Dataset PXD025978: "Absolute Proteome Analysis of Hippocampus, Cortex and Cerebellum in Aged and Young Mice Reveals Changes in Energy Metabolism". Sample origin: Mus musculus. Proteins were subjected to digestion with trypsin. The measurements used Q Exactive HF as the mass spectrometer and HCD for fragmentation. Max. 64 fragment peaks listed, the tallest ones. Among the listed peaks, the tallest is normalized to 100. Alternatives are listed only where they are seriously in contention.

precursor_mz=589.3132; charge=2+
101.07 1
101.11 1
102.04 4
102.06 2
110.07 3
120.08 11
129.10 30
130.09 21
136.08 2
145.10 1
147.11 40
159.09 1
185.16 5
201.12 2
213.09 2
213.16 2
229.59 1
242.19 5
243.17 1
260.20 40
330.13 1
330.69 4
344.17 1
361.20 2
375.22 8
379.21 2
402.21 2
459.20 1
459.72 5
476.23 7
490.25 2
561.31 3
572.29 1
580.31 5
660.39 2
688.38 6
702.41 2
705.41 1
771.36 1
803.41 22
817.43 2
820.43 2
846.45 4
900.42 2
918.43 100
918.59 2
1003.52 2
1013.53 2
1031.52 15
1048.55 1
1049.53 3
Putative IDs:
- FGRDLVDDLK (confidence 99%)
Modifications: none | Elemental formula: C52H84N14O17 | Calculated monoisotopic mass: 1176.6139 Da | Precursor mass error: -1.7 ppm | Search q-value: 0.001 | Organism: Mus musculus | Precursor neutral mass: 1176.612 Da | Termini: one end was not made by the enzyme
Assigned peaks: 147.11 y1, 260.20 y2, 375.22 y3, 490.25 y4, 702.41 y6, 817.43 y7, 361.20 b3, 476.23 b4, 688.38 b6, 803.41 b7, 402.21 b7²⁺, 918.43 b8, 459.72 b8²⁺, 1031.52 b9, 129.10 y1-H2O, 130.09 y1-NH3, 242.19 y2-H2O, 243.17 y2-NH3, 1013.53 y9-NH3, 344.17 b3-NH3, 459.20 b4-NH3, 572.29 b5-NH3, 900.42 b8-H2O, 660.39 a6, 1003.52 a9, 580.31 precursor-H2O²⁺, 185.16 int(LV-CO), 213.16 int(LV), 330.13 int(VDD), 101.11 Imm-K, 120.08 Imm-F